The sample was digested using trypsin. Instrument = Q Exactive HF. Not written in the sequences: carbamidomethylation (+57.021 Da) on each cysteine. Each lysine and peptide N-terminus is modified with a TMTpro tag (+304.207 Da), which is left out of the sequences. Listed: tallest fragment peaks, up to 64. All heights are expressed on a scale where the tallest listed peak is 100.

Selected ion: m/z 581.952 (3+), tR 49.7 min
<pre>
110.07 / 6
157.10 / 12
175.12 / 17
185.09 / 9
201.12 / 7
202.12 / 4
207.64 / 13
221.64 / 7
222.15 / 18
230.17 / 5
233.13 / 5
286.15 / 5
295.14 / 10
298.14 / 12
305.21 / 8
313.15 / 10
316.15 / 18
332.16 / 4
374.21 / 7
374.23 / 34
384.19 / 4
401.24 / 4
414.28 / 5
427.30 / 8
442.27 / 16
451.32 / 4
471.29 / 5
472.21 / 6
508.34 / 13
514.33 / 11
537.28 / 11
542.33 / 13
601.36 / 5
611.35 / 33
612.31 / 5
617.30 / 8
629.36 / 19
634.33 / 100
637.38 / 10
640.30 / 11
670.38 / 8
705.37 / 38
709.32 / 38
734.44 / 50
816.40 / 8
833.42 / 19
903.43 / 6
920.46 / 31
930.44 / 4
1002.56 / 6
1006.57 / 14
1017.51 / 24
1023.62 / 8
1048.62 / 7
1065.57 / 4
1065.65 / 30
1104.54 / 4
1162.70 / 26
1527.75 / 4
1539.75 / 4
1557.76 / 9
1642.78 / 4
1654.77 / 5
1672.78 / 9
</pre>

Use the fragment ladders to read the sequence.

Precursor: m/z 581.952; charge: 3+; neutral mass: 1742.834 Da.

y ions, from the C-terminus, starting at water plus a proton (19.018):
y1 175.12: +156.10 = R
y3 374.21: +199.09 = possibly A + Q (order not shown)
y4 537.28: +163.07 = Y
y5 634.33: +97.05 = P
y6 705.37: +71.04 = A
y7 833.42: +128.05 = Q
y8 920.46: +87.04 = S
y9 1017.51: +97.05 = P
y10 1104.54: +87.03 = S
What remains between the final y ion and the whole peptide (MH+)? 639.30 = an unread stretch

Series: b; read from: N-terminus; start: a proton (1.007):
b1 472.21: +471.20 = S(+79.97) with the terminal +304.21
b3 640.30: +168.09 = possibly A + P (order not shown)

So far the sequence reads S(ph)[168.09]SPSQAPY[199.09]R, with masses in place of the unread parts.

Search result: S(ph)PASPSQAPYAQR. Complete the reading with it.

The gap of 168.09 is PA, calculated 168.090.
The gap of 199.09 is AQ, calculated 199.096.
Total: 1742.831 Da calculated, 1742.834 Da from the precursor.

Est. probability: 99%
Peaks accounted for:
internal-SP-CO	157.10
y1	175.12
internal-SP	185.09
y2-NH3	286.15
internal-PSQ-H2O	295.14
whole tag	305.21
internal-PSQ	313.15
internal-APY	332.16
y3	374.21
internal-PSQA	384.19
b2-H3PO4	471.29
b1	472.21
y4	537.28
b3-H3PO4	542.33
a3	612.31
y5-NH3	617.30
b4-H3PO4	629.36
y5	634.33
b3	640.30
y6	705.37
b4-H2O	709.32
y7-NH3	816.40
y7	833.42
y8-NH3	903.43
y8	920.46
y9	1017.51
y10	1104.54